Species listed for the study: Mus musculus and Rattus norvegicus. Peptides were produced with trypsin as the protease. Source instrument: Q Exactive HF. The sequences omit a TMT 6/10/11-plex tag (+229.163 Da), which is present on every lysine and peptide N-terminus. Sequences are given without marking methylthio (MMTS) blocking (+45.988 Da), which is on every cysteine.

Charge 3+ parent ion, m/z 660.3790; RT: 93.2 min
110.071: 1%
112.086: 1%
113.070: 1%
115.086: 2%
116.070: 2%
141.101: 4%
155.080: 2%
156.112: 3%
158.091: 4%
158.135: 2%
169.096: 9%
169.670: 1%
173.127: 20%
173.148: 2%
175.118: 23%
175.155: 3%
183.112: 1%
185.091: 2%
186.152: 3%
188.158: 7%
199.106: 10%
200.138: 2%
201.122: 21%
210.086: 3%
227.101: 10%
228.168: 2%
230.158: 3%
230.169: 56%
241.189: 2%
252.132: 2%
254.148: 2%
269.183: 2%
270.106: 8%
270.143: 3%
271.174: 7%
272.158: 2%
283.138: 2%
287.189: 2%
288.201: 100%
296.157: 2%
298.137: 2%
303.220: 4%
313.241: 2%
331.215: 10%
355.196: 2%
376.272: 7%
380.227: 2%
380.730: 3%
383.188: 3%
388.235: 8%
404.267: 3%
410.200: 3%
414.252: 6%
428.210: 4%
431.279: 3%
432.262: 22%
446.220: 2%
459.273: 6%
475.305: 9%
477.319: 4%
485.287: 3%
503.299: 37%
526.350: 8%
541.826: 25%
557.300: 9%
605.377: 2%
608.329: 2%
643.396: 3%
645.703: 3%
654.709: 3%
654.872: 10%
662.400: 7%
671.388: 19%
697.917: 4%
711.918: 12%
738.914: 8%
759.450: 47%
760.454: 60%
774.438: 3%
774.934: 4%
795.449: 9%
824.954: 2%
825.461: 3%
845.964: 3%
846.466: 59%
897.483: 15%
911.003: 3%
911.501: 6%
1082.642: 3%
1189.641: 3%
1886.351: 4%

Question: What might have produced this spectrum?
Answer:
#1 TTAPAPEPAKPGDLR [secure]

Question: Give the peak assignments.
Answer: 112.086: R-NH3 immonium, 141.101: int(AP-CO), 155.080: int(PG), 158.091: y1-NH3, 169.096: int(AP), 175.118: y1, 199.106: int(PE-CO), 227.101: int(PE), 230.169: tag ion, 252.132: int(TAP-H2O), 270.106: int(PGD), 270.143: int(TAP), 271.174: y2-NH3, 288.201: y2, 298.137: int(APE), 303.220: a1, 331.215: b1, 383.188: int(PGDL), 404.267: a2, 414.252: b2-H2O, 432.262: b2, 475.305: a3, 485.287: b3-H2O, 503.299: b3, 526.350: int(PAK), 541.826: y8 2+, 557.300: y5, 643.396: a5, 654.872: y10 2+, 671.388: b5, 711.918: b10 2+, 738.914: y12 2+, 774.438: y13 2+, 774.934: y13 2+ M+1, 795.449: int(PAKPGD), 824.954: y14 2+, 825.461: y14 2+ M+1, 846.466: b13 2+, 897.483: b7, 1082.642: y8

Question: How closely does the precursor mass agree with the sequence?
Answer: The m/z should be 660.3824 in theory, so the error is -5.1 ppm.

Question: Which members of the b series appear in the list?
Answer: b1, b2, b3, b5, b7, b10 and b13.